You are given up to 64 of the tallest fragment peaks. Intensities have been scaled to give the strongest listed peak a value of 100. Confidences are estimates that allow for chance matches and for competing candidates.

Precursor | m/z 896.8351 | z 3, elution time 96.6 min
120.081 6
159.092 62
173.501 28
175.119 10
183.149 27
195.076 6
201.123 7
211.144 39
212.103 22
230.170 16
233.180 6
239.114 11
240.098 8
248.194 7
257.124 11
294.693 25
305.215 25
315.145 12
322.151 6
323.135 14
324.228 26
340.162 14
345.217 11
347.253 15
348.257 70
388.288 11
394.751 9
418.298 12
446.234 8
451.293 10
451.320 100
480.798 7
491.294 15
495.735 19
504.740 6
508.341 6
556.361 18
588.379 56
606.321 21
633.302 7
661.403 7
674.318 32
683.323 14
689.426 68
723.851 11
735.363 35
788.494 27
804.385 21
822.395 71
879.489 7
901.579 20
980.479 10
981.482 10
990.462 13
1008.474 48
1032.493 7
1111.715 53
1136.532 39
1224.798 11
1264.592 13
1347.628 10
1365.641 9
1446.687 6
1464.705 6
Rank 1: (+304.21)-WDESWQQTVLPLLVTHK(+304.21)
Chance of being right: 99%
Theoretical neutral mass: 2687.4932 Da; Precursor error: -3.6 ppm; Intensity explained: 72%; Protein match: Chitobiosyldiphosphodolichol beta-mannosyltransferase (Alg1, D4A5S6); Organism: Rattus norvegicus
Peak identities: 159.092: W immonium | 183.149: internal LP-CO | 201.123: internal TV | 211.144: internal LP | 239.114: internal TH | 257.124: internal QQ | 294.693: y2(2+) | 305.215: cleaved tag | 315.145: internal WQ | 324.228: internal LPL | 345.217: y3(2+) | 394.751: y4(2+) | 451.293: y5(2+) | 451.320: y1 | 491.294: b1 | 556.361: y7(2+) | 588.379: y2 | 606.321: b2 | 661.403: internal PLLVTH | 689.426: y3 | 735.363: b3 | 788.494: y4 | 804.385: b4-H2O | 822.395: b4 | 901.579: y5 | 980.479: a5 | 981.482: a5+i | 990.462: b5-H2O | 1008.474: b5 | 1111.715: y7 | 1136.532: b6 | 1224.798: y8 | 1264.592: b7 | 1347.628: b8-H2O | 1365.641: b8 | 1446.687: b9-H2O | 1464.705: b9

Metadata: This sample is of Rattus norvegicus origin. Conditions of this sample: material: whole brain. enzyme=trypsin. Instrument: Orbitrap Fusion, HCD.